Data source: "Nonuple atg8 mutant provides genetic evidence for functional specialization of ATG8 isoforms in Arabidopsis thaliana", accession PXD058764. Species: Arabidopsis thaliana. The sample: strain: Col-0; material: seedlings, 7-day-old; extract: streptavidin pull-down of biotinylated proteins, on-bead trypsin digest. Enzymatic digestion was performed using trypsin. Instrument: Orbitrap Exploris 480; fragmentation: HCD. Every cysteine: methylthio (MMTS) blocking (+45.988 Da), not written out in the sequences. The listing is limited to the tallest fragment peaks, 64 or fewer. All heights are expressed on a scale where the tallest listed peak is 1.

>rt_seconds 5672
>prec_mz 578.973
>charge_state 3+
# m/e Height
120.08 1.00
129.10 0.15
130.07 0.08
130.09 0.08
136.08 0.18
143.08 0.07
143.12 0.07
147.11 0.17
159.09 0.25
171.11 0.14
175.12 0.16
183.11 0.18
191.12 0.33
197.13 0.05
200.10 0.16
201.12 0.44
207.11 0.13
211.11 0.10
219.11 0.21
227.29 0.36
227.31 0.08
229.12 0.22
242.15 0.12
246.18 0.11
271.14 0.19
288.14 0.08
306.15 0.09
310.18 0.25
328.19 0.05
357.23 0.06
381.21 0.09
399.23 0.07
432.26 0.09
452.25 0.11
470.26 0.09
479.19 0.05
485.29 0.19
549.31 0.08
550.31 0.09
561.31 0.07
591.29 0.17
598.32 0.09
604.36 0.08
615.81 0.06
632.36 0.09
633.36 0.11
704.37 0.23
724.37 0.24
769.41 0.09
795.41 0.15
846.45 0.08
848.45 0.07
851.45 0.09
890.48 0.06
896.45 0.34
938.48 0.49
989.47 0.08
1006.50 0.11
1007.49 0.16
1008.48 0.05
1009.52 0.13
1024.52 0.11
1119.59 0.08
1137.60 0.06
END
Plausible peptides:
1) EVVAAQLQTAYEWVK: near certain
Modified residues: none; Formula: C80H123N19O24; Theoretical neutral mass: 1733.8988 Da; Cleavages seen: 13 of 14; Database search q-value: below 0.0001
Assignments: 129.10 [y1-H2O], 130.09 [y1-NH3], 136.08 [Imm-Y], 143.08 [int AA], 143.12 [int VA-CO], 147.11 [y1], 159.09 [Imm-W], 171.11 [int VA], 200.10 [int AQ], 201.12 [a2], 211.11 [b2-H2O], 229.12 [b2], 242.15 [int QL], 246.18 [y2], 271.14 [int AAQ], 310.18 [b3-H2O], 328.19 [b3], 381.21 [b4-H2O], 399.23 [b4], 432.26 [y3], 452.25 [b5-H2O], 470.26 [b5], 479.19 [int YEW], 561.31 [y4], 598.32 [b6], 704.37 [y12^2], 724.37 [y5], 795.41 [y6], 896.45 [y7], 1006.50 [y8-H2O], 1007.49 [y8-NH3], 1024.52 [y8], 1119.59 [y9-H2O], 1137.60 [y9]